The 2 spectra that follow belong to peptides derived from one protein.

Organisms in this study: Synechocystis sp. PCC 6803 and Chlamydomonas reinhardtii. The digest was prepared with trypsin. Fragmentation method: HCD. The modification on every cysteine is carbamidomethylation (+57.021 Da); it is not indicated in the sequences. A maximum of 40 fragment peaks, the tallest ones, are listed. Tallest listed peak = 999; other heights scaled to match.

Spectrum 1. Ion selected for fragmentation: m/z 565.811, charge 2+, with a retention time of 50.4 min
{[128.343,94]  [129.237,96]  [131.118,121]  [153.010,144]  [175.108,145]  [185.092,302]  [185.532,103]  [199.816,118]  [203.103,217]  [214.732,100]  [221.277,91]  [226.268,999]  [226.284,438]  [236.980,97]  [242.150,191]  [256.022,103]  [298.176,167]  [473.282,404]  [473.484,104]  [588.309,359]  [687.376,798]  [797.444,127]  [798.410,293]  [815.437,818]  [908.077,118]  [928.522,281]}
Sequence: TTLQVDGQLR
Confidence: firm
Annotated peaks: 473.282 (y4), 588.309 (y5), 687.376 (y6), 815.437 (y7), 928.522 (y8), 203.103 (b2), 798.410 (y7-NH3), 185.092 (b2-H2O), 298.176 (b3-H2O), 175.108 (a2), 242.150 (LQ internal)

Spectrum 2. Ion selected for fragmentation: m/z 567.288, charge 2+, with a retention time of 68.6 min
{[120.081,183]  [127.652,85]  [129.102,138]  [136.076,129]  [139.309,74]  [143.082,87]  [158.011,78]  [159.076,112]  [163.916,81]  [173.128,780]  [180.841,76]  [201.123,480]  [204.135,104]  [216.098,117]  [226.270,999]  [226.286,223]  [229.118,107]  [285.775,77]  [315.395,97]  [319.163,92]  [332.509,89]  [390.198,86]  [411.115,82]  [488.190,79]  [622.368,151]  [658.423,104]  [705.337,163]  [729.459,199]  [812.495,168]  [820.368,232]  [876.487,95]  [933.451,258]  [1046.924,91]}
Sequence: SLLDSDLADGK
Confidence: firm
Annotated peaks: 204.135 (y2), 319.163 (y3), 390.198 (y4), 705.337 (y7), 820.368 (y8), 933.451 (y9), 201.123 (b2), 129.102 (y1-H2O), 173.128 (a2)

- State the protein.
  glutamate synthase (NADH) (CHLRE_13g592200v5, A0A2K3D151, Chlamydomonas reinhardtii).